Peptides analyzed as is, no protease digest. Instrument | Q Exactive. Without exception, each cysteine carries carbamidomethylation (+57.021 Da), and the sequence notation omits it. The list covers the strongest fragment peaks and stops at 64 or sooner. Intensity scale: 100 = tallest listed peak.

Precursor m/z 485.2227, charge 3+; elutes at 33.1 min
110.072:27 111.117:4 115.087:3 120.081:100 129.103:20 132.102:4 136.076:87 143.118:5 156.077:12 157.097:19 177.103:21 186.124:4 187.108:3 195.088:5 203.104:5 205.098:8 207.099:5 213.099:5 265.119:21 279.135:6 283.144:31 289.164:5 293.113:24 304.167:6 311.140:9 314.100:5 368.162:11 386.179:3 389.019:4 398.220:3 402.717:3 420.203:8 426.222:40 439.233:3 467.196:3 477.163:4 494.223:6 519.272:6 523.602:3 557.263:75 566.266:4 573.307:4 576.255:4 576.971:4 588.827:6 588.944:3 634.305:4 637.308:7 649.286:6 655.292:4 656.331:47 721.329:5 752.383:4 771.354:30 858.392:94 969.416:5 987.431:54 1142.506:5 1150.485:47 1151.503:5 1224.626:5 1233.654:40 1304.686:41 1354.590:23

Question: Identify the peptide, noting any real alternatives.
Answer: VGFYESDVMGRGH, very high, 99%

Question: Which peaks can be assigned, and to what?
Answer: 120.081 = imm F, 858.392 = y(8), 136.076 = imm Y, 557.263 = y(5), 987.431 = y(9), 656.331 = y(6), 1150.485 = y(10), 426.222 = y(4), 283.144 = FY-28 internal, 771.354 = y(7), 110.072 = imm H, 293.113 = YE internal, 1354.590 = y(12), 265.119 = YE-28 internal, 129.103 = a(2), 157.097 = b(2), 156.077 = y(1), 368.162 = GFY internal, 311.140 = FY internal, 205.098 = y(4)-17^2, 494.223 = y(9)^2, 304.167 = b(3), 279.135 = y(5)^2, 649.286 = y(11)^2, 195.088 = y(2)-18, 213.099 = y(2), 969.416 = y(9)-18, 386.179 = y(7)^2

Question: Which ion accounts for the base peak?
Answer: m/z 120.081, ion imm F, the immonium ion of phenylalanine.

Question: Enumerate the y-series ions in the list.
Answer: y1, y2, y4, y5, y6, y7, y8, y9, y10, y11 and y12.